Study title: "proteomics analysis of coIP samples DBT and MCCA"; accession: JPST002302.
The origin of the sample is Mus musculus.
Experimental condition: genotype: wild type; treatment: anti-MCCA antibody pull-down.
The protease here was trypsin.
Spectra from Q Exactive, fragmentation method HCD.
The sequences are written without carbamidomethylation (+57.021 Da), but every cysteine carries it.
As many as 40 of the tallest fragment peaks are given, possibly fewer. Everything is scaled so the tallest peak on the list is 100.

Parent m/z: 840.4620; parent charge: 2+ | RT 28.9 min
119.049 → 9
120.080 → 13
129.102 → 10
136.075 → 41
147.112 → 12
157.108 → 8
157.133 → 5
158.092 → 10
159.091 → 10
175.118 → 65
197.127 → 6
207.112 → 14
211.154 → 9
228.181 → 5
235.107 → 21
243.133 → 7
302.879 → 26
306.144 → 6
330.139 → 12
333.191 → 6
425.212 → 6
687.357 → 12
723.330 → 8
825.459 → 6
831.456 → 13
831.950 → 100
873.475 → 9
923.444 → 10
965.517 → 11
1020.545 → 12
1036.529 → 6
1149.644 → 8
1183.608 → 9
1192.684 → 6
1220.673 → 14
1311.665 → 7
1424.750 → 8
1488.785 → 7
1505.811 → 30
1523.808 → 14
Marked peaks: y1 +R at 175.12; y9 at 873.48; y10 +F at 1020.55; y11 +Y at 1183.61; y12 +Q at 1311.67; y13 +I at 1424.75; y14 +V at 1523.81; b8 at 965.52; b10 +IA at 1149.64; b11 +A at 1220.67; b14 +IGD at 1505.81; y1-H2O at 157.11; y1-NH3 at 158.09; y3-NH3 at 330.14; b14-NH3 at 1488.79; a2 at 228.18; a11 at 1192.68; precursor-H2O^2 at 831.46; precursor-NH3^2 at 831.95; internal-FAS at 306.14; F immonium at 120.08; Y immonium at 136.08
Assignment: RVIQYFASIAAIGDR (confidence 99%)
Formula: C76H122N22O21
Intensity explained: 69%
Source protein: Myosin-6 (Myh6, Q02566)
Position in protein: 190-204
Observed mass: 1678.909 Da